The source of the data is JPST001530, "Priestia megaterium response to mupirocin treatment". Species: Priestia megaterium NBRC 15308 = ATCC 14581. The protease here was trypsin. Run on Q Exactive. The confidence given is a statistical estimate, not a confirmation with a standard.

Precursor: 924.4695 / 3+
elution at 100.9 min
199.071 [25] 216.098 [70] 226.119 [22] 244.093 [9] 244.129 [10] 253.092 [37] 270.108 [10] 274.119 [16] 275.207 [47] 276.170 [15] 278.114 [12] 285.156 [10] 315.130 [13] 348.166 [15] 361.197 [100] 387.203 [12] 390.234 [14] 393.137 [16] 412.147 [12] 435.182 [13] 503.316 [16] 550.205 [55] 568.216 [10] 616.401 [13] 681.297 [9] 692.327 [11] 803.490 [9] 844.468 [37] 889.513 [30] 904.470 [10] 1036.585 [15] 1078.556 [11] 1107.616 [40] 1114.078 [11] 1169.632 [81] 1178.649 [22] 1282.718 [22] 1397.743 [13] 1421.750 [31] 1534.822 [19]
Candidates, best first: {"NTSGSVASEFKEINEAAFSWLLDKK": "strong, 90%"}
Calculated monoisotopic mass: 2770.3814 Da; Backbone bonds with an ion: 11 of 24; Protein's organism: Priestia megaterium; Observed mass: 2770.387 Da
Labelled peaks: 275.207 y2, 390.234 y3, 503.316 y4, 616.401 y5, 889.513 y7, 1036.585 y8, 1107.616 y9, 1178.649 y10, 1421.750 y12, 1534.822 y13, 216.098 b2, 199.071 b2-NH3, 226.119 internal GSV-H2O, 244.129 internal GSV, 315.130 internal NEA, 387.203 internal SWL